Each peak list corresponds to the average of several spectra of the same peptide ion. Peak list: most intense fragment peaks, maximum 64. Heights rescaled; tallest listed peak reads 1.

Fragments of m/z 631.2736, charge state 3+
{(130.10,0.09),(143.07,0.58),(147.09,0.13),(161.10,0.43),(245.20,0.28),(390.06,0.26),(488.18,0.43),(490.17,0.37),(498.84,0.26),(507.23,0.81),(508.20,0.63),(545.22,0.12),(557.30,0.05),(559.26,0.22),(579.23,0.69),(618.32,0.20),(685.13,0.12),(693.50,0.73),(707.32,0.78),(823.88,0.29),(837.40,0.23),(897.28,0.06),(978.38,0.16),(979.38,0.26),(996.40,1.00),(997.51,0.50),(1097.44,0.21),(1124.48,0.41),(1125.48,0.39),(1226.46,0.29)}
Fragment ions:
m/z 147.09: y1 +K
m/z 507.23: y4 +GFR
m/z 707.32: y6 +AE
m/z 996.40: y8 +C(+57.02)E
m/z 498.84: y8++
m/z 1124.48: y9 +Q
m/z 823.88: y13++
m/z 130.10: y1-NH3
m/z 618.32: y5-H2O
m/z 978.38: y8-H2O
m/z 979.38: y8-NH3
m/z 161.10: a2
m/z 693.50: y11++ or b12++
m/z 997.51: y8 isotope
Peptide: STGNFC(+57.02)TQC(+57.02)EAEGFRK
Posterior probability: 0.90
Modified residues: carbamidomethylation on C6 and carbamidomethylation on C9
Elemental formula: C77H118N24O28S2
Calculated monoisotopic mass: 1890.7989 Da
Explained intensity: 55%

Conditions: Sample from Zea mays. Precursor fragmentation: HCD. Low-resolution MS/MS; allow 0.5 m/z on fragment masses.